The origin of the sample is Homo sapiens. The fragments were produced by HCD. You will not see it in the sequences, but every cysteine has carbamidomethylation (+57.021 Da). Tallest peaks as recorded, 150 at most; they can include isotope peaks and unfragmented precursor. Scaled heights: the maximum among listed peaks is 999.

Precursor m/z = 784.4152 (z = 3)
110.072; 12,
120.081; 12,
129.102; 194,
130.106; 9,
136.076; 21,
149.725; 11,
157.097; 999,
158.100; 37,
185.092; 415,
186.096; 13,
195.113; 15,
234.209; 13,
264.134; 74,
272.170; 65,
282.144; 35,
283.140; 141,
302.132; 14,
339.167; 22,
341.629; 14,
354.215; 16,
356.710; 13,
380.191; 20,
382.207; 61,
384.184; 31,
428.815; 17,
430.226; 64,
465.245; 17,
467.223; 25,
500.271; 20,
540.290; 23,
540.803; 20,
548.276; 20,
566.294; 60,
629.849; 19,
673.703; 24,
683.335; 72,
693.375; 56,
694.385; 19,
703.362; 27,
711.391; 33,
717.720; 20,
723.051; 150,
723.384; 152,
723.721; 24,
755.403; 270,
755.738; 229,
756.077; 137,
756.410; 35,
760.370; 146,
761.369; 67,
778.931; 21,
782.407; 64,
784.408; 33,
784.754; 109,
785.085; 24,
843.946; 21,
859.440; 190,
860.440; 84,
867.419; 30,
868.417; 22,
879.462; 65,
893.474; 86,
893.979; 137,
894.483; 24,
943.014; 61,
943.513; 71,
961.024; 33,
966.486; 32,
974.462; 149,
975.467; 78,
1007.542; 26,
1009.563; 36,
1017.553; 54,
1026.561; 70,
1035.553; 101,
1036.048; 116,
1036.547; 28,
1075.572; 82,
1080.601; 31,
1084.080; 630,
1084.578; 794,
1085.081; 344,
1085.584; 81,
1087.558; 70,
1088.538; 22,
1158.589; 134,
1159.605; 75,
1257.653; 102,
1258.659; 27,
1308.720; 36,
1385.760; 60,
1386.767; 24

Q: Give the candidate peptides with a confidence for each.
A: {"SPPGQVTEAVKVAIDVGYRHID": "99%"}

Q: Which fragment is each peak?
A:
110.072 → immonium H
136.076 → immonium Y
157.097 → a2
158.100 → a2 13C
185.092 → b2
186.096 → b2 13C
195.113 → internal PP
264.134 → b3-H2O
282.144 → b3
283.140 → internal PGQ
302.132 → internal TEA
339.167 → b4
380.191 → internal PPGQ
382.207 → internal PGQV
384.184 → y3
430.226 → y7²⁺
467.223 → b5
540.290 → y4
548.276 → b6-H2O
566.294 → b6
693.375 → y12²⁺
703.362 → y5
723.051 → y20³⁺
723.384 → y20³⁺ 13C
723.721 → y20³⁺ 13C2
755.403 → y21³⁺
755.738 → y21³⁺ 13C
756.077 → y21³⁺ 13C2
756.410 → y21³⁺ 13C3
760.370 → y6
761.369 → y6 13C
859.440 → y7
860.440 → y7 13C
867.419 → b9
868.417 → b9 13C
893.474 → y16²⁺
893.979 → y16²⁺ 13C
894.483 → y16²⁺ 13C2
943.014 → y17²⁺
943.513 → y17²⁺ 13C
966.486 → b10
974.462 → y8
975.467 → y8 13C
1026.561 → y19-H2O²⁺
1035.553 → y19²⁺
1036.048 → y19²⁺ 13C
1036.547 → y19²⁺ 13C2
1075.572 → y20-NH3²⁺
1084.080 → y20²⁺
1084.578 → y20²⁺ 13C
1085.081 → y20²⁺ 13C2
1085.584 → y20²⁺ 13C3
1087.558 → y9
1158.589 → y10
1257.653 → y11
1258.659 → y11 13C
1385.760 → y12
1386.767 → y12 13C